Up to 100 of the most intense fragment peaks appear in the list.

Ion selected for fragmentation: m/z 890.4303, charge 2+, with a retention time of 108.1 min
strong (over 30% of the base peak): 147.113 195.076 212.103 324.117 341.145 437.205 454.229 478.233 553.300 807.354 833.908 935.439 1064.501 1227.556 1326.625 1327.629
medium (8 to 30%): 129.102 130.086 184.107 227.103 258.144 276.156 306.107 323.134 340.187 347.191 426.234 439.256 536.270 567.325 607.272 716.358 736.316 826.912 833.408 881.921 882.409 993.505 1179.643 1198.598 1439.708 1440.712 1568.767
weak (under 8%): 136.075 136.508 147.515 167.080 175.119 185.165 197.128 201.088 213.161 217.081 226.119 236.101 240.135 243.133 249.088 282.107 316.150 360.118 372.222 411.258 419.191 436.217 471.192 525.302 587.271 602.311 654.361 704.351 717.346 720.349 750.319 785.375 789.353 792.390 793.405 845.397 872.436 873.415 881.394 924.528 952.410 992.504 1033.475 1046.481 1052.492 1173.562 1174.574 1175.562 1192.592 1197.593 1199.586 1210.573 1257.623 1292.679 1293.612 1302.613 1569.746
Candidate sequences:
#1 NPQ[+0.9840]LVYEKAEEMAEK	0.99
Elemental formula: C77H122N18O28S
Theoretical neutral mass: 1778.8397 Da
Matched intensity: 81%
Bond coverage: 14 of 14
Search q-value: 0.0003
Neutral mass: 1778.846 Da
Ions assigned:
y1 +K 147.113
y2 +E 276.156
y3 +A 347.191
y4 +M 478.233
y5 +E 607.272
y6 +E 736.316
y7 +A 807.354
y8 +K 935.439
y9 +E 1064.501
y10 +Y 1227.556
y11 +V 1326.625
y12 +L 1439.708
y12++ 720.349
y13 +Q[+0.9840] 1568.767
y14++ +P 833.408
b2 +NP 212.103
b3 +Q[+0.9840] 341.145
b4 +L 454.229
b5 +V 553.300
b6 +Y 716.358
b7 +E 845.397
b10 +KAE 1173.562
b11 +E 1302.613
b12++ +M 717.346
y1-H2O 129.102
y1-NH3 130.086
y2-H2O 258.144
y7-H2O 789.353
y9-H2O 1046.481
b2-NH3 195.076
b3-H2O 323.134
b3-NH3 324.117
b4-H2O 436.217
b4-NH3 437.205
b5-NH3 536.270
a2 184.107
a4 426.234
a5 525.302
parent-NH3++ 881.921
int LV-CO 185.165
int AE 201.088
int LV 213.161
int PQ[+0.9840] 227.103
int Q[+0.9840]L 243.133
int PQ[+0.9840]L 340.187
int PQ[+0.9840]LV 439.256
immonium Y 136.075
y14++ iso1 833.908
b10 iso1 1174.574
y11 iso1 1327.629
y12 iso1 1440.712

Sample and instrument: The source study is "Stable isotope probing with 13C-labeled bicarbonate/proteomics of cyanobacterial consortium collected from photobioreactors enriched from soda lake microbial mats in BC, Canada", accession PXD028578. Conditions of this sample: organism: cyanobacterial consortium (Candidatus Phormidium alkaliphilum with heterotrophic bacteria); material: cell pellet; treatment: 13C-bicarbonate (2% 13C); setting: stirred photobioreactor, 16:8 h light:dark. Enzymatic digestion was performed using trypsin. Fragmentation by HCD; spectra measured on Q Exactive.